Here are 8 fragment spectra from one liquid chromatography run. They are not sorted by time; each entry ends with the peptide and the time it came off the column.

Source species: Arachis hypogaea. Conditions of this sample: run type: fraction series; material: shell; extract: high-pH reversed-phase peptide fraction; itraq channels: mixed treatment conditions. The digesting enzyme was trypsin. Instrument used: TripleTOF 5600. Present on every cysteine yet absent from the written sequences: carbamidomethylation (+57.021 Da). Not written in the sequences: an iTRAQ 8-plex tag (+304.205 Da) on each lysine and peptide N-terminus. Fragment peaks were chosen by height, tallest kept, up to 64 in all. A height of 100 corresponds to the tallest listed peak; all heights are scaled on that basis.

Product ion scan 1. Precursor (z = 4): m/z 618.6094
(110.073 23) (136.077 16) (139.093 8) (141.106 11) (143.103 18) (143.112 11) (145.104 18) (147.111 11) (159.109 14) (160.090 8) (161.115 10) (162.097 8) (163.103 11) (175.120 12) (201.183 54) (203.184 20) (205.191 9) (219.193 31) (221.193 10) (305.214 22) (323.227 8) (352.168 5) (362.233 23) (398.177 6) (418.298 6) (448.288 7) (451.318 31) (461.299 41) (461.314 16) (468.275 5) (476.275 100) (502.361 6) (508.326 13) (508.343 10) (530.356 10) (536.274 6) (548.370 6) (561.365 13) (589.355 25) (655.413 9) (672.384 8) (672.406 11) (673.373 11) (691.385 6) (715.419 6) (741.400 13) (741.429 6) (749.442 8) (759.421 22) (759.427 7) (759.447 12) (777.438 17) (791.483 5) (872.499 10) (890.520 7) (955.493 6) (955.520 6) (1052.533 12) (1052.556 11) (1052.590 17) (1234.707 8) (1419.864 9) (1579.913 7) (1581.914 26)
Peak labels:
451.318  y1
508.343  y2
655.413  y3
955.520  y7
1052.556  y8
1581.914  y10
362.233  b1
476.275  b2
589.355  b3
777.438  b5
890.520  b6
1419.864  b8
672.406  b4-H2O
673.373  b4-NH3
759.427  b5-H2O
872.499  b6-H2O
448.288  a2
561.365  a3
749.442  a5
305.214  whole tag
Assignment: GNLTSLPKPGGGEFGK (99%)
Elution time: 18.1 minutes

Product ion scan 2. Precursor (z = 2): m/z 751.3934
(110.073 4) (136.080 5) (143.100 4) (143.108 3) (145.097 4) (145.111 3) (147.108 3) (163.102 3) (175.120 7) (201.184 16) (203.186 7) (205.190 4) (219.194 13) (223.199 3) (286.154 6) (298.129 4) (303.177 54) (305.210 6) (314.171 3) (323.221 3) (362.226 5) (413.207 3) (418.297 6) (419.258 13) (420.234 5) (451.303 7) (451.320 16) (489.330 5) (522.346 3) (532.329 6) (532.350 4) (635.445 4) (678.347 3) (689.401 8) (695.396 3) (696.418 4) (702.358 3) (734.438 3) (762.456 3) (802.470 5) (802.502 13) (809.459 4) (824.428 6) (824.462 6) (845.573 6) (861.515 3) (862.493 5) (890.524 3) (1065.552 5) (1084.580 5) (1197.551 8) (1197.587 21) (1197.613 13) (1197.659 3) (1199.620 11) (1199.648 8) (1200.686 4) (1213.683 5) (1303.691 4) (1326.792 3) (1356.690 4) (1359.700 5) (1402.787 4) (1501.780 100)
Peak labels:
175.120  y1
303.177  y2
678.347  y5
419.258  b2
532.329  b3
695.396  b4
824.462  b5
1084.580  b7
1199.620  b8
286.154  y2-NH3
1065.552  y8-H2O
1501.780  precursor
305.210  whole tag
Assignment: GGLYEFLDQR (99%)
Elution time: 32.8 minutes

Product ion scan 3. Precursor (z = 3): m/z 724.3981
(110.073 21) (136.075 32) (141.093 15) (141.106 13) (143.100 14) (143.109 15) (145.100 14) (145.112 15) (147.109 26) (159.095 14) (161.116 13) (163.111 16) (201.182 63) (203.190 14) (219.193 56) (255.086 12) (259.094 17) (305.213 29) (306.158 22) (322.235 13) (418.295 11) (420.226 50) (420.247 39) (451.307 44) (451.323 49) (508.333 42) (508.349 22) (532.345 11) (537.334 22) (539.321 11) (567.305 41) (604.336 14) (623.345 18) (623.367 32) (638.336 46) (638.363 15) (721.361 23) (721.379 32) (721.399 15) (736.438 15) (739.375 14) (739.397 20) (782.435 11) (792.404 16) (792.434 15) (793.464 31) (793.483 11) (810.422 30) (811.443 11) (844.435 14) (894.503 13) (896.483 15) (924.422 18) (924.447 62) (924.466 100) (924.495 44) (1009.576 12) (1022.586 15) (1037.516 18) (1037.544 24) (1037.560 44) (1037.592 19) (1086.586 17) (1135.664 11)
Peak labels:
451.323  y1
508.333  y2
420.247  b1
567.305  b2
638.336  b3
739.397  b4
810.422  b5
924.466  b6
1037.560  b7
721.379  b4-H2O
792.434  b5-H2O
539.321  a2
782.435  a5
305.213  whole tag
Assignment: DFATANLIGATGLNGK (90%)
Elution time: 32.4 minutes

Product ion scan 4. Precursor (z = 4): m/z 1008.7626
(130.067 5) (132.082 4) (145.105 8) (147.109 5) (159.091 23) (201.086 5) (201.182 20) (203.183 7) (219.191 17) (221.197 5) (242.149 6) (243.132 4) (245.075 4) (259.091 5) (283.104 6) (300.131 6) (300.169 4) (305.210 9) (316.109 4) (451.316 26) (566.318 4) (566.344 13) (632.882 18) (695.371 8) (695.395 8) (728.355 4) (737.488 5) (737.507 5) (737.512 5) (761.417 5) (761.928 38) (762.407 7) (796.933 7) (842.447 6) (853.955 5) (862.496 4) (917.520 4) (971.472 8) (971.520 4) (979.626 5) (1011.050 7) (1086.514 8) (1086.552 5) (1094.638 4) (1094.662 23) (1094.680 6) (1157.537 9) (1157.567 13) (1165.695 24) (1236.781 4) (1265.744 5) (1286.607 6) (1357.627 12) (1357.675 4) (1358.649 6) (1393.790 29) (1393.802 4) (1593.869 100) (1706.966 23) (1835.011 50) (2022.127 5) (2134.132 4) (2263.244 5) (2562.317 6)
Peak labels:
451.316  y1
566.344  y2
695.395  y3
842.447  y4
1086.514  y6
1157.567  y7
1286.607  y8
1357.627  y9
737.512  b1
979.626  b3
1094.662  b4
1165.695  b5
632.882  b6++
1393.802  b7
761.928  b8++
1593.869  b9
1706.966  b10
1835.011  b11
1011.050  b12++
2263.244  b14
2562.317  b17
201.086  int(EA)
242.149  int(IQ)
243.132  int(IE)
245.075  int(ED)
259.091  int(EE)
300.169  int(WL)
316.109  int(EDA)
159.091  immonium W
305.210  whole tag
Assignment: KIEDAVEEAIQWLEGNQLAEADEFEDK (99%)
Elution time: 61.6 minutes

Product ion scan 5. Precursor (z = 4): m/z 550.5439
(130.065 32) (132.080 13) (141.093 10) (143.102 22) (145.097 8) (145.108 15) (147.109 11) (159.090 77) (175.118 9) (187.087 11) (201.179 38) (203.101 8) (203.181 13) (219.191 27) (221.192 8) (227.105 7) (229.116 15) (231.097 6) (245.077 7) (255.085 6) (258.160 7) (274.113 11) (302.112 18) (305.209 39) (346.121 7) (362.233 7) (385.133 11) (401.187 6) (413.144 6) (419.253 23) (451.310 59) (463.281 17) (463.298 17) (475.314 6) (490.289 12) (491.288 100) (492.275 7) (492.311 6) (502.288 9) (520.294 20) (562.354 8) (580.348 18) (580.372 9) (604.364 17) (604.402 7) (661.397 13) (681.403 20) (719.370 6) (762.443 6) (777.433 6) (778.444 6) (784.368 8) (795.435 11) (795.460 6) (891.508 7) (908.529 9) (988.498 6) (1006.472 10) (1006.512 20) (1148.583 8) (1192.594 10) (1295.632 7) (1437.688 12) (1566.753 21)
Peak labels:
451.310  y1
580.372  y2
681.403  y3
795.460  y4
908.529  y5
719.370  y9++
491.288  b1
604.364  b2
661.397  b3
762.443  b4
1006.512  b6
1192.594  b7
562.354  y2-H2O
777.433  y4-H2O
891.508  y5-NH3
988.498  b6-H2O
463.298  a1
203.101  int(TE-CO)
231.097  int(TE)
245.077  int(ED)
302.112  int(DW)
346.121  int(TED)
159.090  immonium W
305.209  whole tag
Assignment: WIGTEDWVLNTEK (99%)
Elution time: 40.6 minutes

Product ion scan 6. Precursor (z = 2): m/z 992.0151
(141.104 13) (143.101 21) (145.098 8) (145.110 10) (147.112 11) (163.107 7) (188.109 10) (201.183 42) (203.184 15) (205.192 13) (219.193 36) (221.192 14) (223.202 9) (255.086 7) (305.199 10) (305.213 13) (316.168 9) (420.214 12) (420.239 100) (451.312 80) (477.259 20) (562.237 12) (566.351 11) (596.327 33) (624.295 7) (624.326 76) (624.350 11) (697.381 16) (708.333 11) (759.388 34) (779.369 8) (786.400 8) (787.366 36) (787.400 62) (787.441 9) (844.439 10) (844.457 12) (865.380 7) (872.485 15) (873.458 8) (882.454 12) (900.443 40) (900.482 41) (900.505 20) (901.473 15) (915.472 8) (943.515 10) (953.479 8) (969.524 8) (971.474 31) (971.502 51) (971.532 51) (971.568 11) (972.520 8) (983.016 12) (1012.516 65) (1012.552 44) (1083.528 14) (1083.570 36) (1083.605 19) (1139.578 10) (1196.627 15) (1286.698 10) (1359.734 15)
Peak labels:
451.312  y1
566.351  y2
697.381  y3
844.457  y4
1012.552  y6
1083.570  y7
1359.734  y9
420.239  b1
477.259  b2
624.326  b3
787.400  b4
900.482  b5
971.502  b6
1286.698  b9
882.454  b5-H2O
596.327  a3
872.485  a5
943.515  a6
983.016  precursor-H2O++
316.168  int(PAF)
562.237  int(PAFMD)
305.213  whole tag
Assignment: DGFYIAPAFMDK (99%)
Elution time: 35.9 minutes

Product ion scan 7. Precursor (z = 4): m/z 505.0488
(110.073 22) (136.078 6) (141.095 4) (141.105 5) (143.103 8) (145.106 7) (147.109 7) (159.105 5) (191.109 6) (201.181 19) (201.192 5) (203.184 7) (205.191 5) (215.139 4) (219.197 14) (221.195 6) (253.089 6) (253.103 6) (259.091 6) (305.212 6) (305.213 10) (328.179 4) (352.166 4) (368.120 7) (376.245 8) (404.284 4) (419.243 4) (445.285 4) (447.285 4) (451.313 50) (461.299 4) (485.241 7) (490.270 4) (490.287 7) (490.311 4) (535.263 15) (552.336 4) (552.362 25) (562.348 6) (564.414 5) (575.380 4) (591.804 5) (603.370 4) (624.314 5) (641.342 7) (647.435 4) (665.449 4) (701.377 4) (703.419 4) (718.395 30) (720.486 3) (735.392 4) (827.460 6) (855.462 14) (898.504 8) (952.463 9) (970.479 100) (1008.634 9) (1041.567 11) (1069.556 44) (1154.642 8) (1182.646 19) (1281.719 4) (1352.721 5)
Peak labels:
451.313  y1
552.362  y2
665.449  y3
376.245  b1
490.287  b2
603.370  b3
718.395  b4
855.462  b5
970.479  b6
1069.556  b7
1182.646  b8
1281.719  b9
641.342  b9++
1352.721  b10
647.435  y3-H2O
701.377  b4-NH3
952.463  b6-H2O
575.380  a3
827.460  a5
1154.642  a8
253.089  int(DH)
110.073  immonium H
305.212  whole tag
Assignment: ANLDHDVIVALTK (99%)
Elution time: 28.6 minutes

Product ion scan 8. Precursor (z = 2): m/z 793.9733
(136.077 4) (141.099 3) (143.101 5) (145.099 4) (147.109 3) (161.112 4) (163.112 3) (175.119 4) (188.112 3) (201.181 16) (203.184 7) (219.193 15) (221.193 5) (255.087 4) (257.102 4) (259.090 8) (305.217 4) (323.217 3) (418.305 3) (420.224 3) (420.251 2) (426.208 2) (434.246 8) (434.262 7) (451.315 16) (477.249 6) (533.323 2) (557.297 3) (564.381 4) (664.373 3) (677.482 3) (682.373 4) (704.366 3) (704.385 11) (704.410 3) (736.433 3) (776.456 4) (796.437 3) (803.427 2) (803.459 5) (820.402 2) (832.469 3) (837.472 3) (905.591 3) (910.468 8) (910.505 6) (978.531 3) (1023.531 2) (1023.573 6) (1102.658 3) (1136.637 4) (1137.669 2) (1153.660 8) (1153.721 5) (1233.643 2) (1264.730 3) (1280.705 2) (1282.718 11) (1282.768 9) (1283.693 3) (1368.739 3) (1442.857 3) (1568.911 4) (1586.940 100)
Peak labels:
451.315  y1
677.482  y3
905.591  y5
1153.721  y7
434.262  b1
682.373  b3
910.468  b5
1023.573  b6
1136.637  b7
664.373  b3-H2O
Assignment: EFTLDLLK (95%)
Elution time: 35.8 minutes